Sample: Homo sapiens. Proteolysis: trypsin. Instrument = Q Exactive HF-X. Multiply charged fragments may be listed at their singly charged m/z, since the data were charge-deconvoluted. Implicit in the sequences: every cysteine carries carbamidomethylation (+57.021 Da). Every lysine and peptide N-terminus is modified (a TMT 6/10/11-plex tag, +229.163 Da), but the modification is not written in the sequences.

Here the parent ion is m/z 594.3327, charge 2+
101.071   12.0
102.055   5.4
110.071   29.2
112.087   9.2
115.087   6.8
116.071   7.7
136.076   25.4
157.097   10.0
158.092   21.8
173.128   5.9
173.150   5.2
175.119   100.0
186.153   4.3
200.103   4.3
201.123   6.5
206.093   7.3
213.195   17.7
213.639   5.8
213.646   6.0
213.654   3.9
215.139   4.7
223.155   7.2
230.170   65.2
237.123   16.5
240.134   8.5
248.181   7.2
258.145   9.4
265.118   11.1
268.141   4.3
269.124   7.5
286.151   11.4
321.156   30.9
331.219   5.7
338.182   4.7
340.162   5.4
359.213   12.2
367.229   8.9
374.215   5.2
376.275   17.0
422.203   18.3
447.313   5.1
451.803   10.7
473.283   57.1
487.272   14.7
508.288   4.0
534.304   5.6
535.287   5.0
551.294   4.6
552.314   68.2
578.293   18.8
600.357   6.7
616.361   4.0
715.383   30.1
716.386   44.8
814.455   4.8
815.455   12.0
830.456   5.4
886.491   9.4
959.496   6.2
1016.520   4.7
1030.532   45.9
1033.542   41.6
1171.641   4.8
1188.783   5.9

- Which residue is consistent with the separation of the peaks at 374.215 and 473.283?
  Between the peaks lies a gap of 99.068, matching valine (V), for which the residue mass is 99.068.

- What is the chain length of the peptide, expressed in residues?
  Peptide length = 8 residues.

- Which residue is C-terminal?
  R, arginine.

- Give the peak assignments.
  Imm-Q 101.071
Imm-E 102.055
Imm-R-NH3 112.087
y1-NH3 158.092
y1 175.119
whole tag 230.170
y2-NH3 286.151
a1 331.219
b1 359.213
y3 374.215
y4 473.283
b2 487.272
b3 600.357
b4 715.383
b5 814.455

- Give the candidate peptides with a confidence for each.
  EQLDVAQR (confidence 0.98)

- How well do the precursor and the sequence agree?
  The computed m/z is 594.3327; the error is therefore 0.0 ppm.

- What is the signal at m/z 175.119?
  The identity of the m/z 175.119 peak is y1: the last residue (R), charge 1+.

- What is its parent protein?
  Pleckstrin homology-like domain family B member 3 (PHLDB3, Q6NSJ2), residues 224 to 231.